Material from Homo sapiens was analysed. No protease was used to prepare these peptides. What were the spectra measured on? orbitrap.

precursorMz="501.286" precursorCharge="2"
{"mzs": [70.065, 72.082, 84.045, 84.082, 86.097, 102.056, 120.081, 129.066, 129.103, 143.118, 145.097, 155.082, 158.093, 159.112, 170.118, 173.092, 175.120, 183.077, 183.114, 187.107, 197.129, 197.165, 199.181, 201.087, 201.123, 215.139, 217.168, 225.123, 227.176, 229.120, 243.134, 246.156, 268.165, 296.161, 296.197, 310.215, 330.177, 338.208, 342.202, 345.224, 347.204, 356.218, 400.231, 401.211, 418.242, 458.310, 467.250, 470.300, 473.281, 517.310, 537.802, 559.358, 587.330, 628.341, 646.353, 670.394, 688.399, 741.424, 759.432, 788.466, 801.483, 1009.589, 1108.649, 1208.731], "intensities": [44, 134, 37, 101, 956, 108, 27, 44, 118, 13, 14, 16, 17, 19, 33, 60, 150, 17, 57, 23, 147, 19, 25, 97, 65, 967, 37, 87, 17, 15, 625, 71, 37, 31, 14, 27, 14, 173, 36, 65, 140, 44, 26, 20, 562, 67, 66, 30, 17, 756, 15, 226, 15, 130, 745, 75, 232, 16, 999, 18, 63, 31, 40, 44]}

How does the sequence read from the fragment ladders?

With a charge of 2+, the precursor at m/z 501.286 amounts to 1000.557 Da as a neutral molecule.

y series, C-terminal residue first, counted from water plus a proton (19.018):
y1 175.120: +156.102 = R
y2 246.156: +71.036 = A
y3 347.204: +101.048 = T
y4 418.242: +71.038 = A
y5 517.310: +99.068 = V
y6 646.353: +129.043 = E
y7 759.432: +113.079 = L/I
Last y ion to whole peptide (MH+): 242.13 = possibly E + L/I, or K + N (order not shown)

The b ions, taken from the N-terminus, build up from a proton (1.007):
b2 243.134: +242.127 = possibly E + L/I, or K + N (order not shown)
b3 356.218: +113.084 = L/I

Sequence with mass gaps: [242.127]LEVATAR. Mass does not tell L from I, so L stands for either.

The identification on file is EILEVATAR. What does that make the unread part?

EI weighs 242.127, for the gap of 242.127.
Whole peptide: calculated 1000.555 Da, measured 1000.557.

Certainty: high
Identified fragments:
y7: 759.432
a2: 215.139
Imm-L/I: 86.097
y5: 517.310
y6: 646.353
b2: 243.134
y4: 418.242
b3-H2O: 338.208
y1: 175.120
y3: 347.204
Imm-V: 72.082
y6-H2O: 628.341
a1: 102.056
b2-H2O: 225.123
y2: 246.156
b4-H2O: 467.250
int EV-CO: 201.123
int AT: 173.092
b3: 356.218
Imm-E-H2O: 84.045
int LEV: 342.202
y4-H2O: 400.231
int IL-CO: 199.181
y4-NH3: 401.211
int IL: 227.176
y1-NH3: 158.093
y7-H2O: 741.424
int AT-H2O: 155.082
int EV: 229.120
int AT-CO: 145.097
y3-NH3: 330.177